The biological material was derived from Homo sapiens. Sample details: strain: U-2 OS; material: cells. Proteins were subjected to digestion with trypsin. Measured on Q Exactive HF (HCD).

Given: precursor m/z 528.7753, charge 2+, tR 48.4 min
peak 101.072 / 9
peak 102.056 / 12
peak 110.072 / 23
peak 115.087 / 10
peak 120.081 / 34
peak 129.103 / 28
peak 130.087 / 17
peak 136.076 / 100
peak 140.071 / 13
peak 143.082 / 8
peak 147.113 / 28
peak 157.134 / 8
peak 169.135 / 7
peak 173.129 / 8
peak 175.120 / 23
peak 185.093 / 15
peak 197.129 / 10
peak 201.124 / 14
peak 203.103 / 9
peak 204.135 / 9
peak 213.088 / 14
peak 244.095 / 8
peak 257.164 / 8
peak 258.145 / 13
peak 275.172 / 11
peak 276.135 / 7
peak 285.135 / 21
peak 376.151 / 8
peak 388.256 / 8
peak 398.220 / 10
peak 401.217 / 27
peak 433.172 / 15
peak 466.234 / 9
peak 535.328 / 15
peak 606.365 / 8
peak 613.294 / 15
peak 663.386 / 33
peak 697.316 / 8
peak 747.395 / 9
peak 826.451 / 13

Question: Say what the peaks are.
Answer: 101.072: Q immonium, 102.056: a1, 120.081: F immonium, 129.103: y1-H2O, 130.087: y1-NH3, 136.076: Y immonium, 147.113: y1, 203.103: a2, 213.088: b2-H2O, 257.164: y2-H2O, 258.145: y2-NH3, 275.172: y2, 276.135: int GAF, 376.151: b3-H2O, 388.256: y3, 433.172: b4-H2O, 535.328: y4, 606.365: y5, 663.386: y6, 826.451: y7

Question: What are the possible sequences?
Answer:
* ETYGAFLQK, probability 99%

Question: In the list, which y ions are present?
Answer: y1, y2, y3, y4, y5, y6 and y7.

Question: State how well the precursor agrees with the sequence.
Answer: With a calculated m/z of 528.7717, the error comes to +6.9 ppm.

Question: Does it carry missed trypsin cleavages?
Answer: No missed cleavages.

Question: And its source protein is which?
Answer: Exocyst complex component 7 (EXOC7, Q9UPT5), residues 694 to 702.